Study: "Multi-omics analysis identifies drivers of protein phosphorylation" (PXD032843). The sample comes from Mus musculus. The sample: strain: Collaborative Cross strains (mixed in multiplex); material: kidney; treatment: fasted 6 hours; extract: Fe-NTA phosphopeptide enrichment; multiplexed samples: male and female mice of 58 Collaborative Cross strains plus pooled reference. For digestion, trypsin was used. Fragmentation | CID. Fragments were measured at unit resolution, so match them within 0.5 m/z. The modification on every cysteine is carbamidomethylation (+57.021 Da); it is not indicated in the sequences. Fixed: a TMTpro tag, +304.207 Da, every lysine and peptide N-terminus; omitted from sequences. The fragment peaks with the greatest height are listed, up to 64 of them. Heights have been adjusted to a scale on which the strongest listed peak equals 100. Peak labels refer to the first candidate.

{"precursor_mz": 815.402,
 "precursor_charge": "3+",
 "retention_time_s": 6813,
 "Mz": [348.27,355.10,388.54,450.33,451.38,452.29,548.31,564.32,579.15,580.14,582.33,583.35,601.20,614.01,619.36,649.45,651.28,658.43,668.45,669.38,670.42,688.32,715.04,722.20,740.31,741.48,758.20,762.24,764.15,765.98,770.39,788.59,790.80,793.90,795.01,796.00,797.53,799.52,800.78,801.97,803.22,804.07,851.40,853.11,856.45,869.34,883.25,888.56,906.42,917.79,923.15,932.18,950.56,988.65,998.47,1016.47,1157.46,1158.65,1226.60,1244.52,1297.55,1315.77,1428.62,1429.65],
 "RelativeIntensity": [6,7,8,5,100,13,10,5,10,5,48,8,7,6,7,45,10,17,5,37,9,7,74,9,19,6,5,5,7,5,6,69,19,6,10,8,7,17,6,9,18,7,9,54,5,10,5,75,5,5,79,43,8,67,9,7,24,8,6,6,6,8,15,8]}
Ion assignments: y_1 +K at 451.38, y_2 +M at 582.33, y_3 +S at 669.38, y_4 +A at 740.31, y_5 +E at 869.34, y_6 +F at 1016.47, b_7 at 1157.46, b_8 +S at 1244.52, b_9++ +A at 658.43, b_10 +L at 1428.62, b_10++ at 715.04, b_11++ +F at 788.59, b_12++ +E at 853.11, b_13++ +A at 888.56, b_14++ +S at 932.18, y_2-H2O at 564.32, y_3-H2O at 651.28, y_5-H2O at 851.40, y_6-H2O at 998.47, b_9-H2O at 1297.55, b_9-H2O++ at 649.45, b_14-H2O++ at 923.15, b_15-H2O++ at 988.65, a_1 at 348.27, y_1 iso1 at 452.29, y_2 iso1 at 583.35, y_3 iso1 at 670.42, y_4 iso1 at 741.48, b_7 iso1 at 1158.65, b_10 iso1 at 1429.65
Suggested sequence: AQS(ph)EEDLSALFEASMK
Confidence: 99%
Modified residues: phosphorylation on S3
Elemental formula: C90[13C]14H169N20[15N]4O38PS
Intensity explained: 77%
Bonds covered: 9 of 15
Protein's organism: Mus musculus
Measured neutral mass: 2443.184 Da
Order taken from the database: A1-L7